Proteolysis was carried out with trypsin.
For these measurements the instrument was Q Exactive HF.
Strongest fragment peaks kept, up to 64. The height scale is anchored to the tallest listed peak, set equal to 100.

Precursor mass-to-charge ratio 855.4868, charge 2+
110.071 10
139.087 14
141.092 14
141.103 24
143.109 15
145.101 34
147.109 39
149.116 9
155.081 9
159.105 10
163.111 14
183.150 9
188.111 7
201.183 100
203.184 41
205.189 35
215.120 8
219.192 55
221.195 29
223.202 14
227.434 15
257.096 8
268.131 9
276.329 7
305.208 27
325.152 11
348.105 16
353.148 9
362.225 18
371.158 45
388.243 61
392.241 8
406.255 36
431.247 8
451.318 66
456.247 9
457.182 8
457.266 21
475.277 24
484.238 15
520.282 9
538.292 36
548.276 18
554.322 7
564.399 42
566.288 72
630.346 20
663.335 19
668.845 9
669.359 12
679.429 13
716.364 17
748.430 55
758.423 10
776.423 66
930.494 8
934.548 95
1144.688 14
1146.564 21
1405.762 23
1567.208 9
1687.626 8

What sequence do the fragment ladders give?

Precursor m/z 855.4868, charge 2+, neutral mass 1708.959 Da.

y series, C-terminal end first, starting from the mass of water plus a proton (19.018):
y1 451.318: +432.300 = K(+304.21)
y2 564.399: +113.081 = L/I
y3 679.429: +115.030 = D
y? 934.548: +255.119 = a gap (residues unknown)
y? 1144.688: +210.140 = a gap that may be L/I + P (this step gives no order)
End of the y ladder to MH+: 565.28 = a gap that may be C(+57.02) + T, or M(+15.99) + N, after taking off the terminal +304.21 (this step gives no order)

With a proton (1.007) as the starting point, the b ladder from the N-terminus reads:
b1 406.255: +405.248 = T with the terminal +304.21
b2 566.288: +160.033 = C(+57.02)
b3 663.335: +97.047 = P
b4 776.423: +113.088 = L/I
b6 930.494: +154.071 = a gap that may be G + P (this step gives no order)
b8 1146.564: +216.070 = a gap that may be D + T, or E + S (this step gives no order)
Taking water and the last b ion from MH+ leaves 545.39 = a gap that may be K(+304.21) + L/I (this step gives no order)

The complement of y 679.429 lies 101.05 from b 930.494: T

These steps get as far as (+304.21)-TC(+57.02)PL{154.071}TDLK(+304.21), leaving the gaps open. Each L may be isoleucine.

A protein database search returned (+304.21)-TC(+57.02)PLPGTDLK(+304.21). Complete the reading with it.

- PG: calculated 154.074, observed 154.071
Calculated mass 1708.964 Da; observed 1708.959 Da.

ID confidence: almost certain
Ion assignments:
305.208 whole tag
406.255 b1
451.318 y1
484.238 internal PGTDL
538.292 a2
548.276 b2-18
564.399 y2
566.288 b2
663.335 b3
679.429 y3
748.430 a4
758.423 b4-18
776.423 b4
930.494 b6
934.548 y6
1144.688 y8
1146.564 b8